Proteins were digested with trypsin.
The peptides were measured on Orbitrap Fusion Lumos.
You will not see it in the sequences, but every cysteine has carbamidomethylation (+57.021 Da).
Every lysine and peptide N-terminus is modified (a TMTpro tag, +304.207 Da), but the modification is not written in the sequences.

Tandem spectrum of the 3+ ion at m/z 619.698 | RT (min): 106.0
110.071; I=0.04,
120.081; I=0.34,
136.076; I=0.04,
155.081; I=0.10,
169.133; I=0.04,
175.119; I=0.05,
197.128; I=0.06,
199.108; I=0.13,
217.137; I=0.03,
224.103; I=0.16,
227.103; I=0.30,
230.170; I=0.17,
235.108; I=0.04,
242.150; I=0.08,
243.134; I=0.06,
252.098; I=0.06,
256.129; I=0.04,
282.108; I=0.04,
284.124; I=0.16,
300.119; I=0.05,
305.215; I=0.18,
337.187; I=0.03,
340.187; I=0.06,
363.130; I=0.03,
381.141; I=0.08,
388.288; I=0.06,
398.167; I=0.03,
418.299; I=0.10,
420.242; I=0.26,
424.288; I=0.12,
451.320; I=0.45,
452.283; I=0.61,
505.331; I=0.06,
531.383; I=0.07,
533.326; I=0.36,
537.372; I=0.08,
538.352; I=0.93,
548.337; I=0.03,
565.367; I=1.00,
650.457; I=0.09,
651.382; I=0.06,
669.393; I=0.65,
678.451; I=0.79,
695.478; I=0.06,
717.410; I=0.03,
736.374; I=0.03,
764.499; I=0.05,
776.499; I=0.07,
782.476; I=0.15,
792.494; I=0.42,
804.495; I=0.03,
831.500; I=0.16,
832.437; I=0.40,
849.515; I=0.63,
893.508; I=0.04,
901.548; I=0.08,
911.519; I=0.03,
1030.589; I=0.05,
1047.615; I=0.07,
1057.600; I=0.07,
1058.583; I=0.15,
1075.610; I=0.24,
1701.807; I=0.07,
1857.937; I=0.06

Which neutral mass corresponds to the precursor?
With 1.00728 as the proton mass, (m/z − 1.00728) × 3 = 1856.072 Da.

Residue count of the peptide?
A total of 11 residues.

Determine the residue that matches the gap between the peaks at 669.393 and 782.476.
The spacing of 113.083 matches leucine or isoleucine (L/I), whose residue mass is 113.084.

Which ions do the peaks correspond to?
imm. F 120.081
int GP 155.081
int PE-CO 199.108
int PE 227.103
int EI 243.134
int GPE 284.124
cleaved tag 305.215
int PEI 340.187
int NGPE 398.167
a1 424.288
y1 451.320
b1 452.283
a2 537.372
y2 538.352
b2 565.367
a3 650.457
y3-H2O 651.382
y3 669.393
b3 678.451
a4 764.499
y4 782.476
b4 792.494
b5-H2O 831.500
b5 849.515
y5-H2O 893.508
y5 911.519
a7 1047.615
b7-H2O 1057.600
b7-NH3 1058.583
b7 1075.610

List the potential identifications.
1. FLINGPEIMSK, very high

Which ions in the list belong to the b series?
b1, b2, b3, b4, b5 and b7.

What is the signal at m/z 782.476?
Ion: y4. m/z: 782.476. Corresponds to the last 4 residues (IMSK), charge 1+.